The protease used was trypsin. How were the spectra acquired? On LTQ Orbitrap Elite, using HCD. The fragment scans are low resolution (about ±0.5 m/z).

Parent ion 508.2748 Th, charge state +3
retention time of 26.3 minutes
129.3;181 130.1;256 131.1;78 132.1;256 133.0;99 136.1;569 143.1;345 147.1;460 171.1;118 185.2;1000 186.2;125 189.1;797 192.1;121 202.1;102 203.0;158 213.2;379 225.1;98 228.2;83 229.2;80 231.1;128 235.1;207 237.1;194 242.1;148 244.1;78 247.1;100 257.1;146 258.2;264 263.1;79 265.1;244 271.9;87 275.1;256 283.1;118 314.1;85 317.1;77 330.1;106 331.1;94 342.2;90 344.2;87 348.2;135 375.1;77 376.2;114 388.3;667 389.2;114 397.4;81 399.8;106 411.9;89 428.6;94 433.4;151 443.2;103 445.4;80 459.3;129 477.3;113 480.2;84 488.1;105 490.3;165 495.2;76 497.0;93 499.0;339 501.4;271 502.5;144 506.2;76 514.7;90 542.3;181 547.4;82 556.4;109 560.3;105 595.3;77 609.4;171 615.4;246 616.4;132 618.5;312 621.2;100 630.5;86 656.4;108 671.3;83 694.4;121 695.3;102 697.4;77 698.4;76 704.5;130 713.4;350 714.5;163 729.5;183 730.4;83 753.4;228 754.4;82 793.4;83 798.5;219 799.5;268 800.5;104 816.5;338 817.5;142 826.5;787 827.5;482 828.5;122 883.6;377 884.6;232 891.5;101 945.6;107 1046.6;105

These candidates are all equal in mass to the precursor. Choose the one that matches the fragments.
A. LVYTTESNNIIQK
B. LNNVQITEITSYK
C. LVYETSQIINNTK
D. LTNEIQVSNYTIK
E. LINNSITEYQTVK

A, namely LVYTTESNNIIQK. Number of matched b and y ions: 12 for A, 6 for B, 4 for C, 4 for D and 2 for E.

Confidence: 99%
Assigned peaks:
147.1	y1 +K
275.1	y2 +Q
388.3	y3 +I
501.4	y4 +I
615.4	y5 +N
729.5	y6 +N
816.5	y7 +S
945.6	y8 +E
1046.6	y9 +T
213.2	b2 +LV
376.2	b3 +Y
477.3	b4 +T
130.1	y1-NH3
258.2	y2-NH3
459.3	b4-H2O
185.2	a2
348.2	a3
136.1	Y immonium
389.2	y3 13C
616.4	y5 13C
730.4	y6 13C
817.5	y7 13C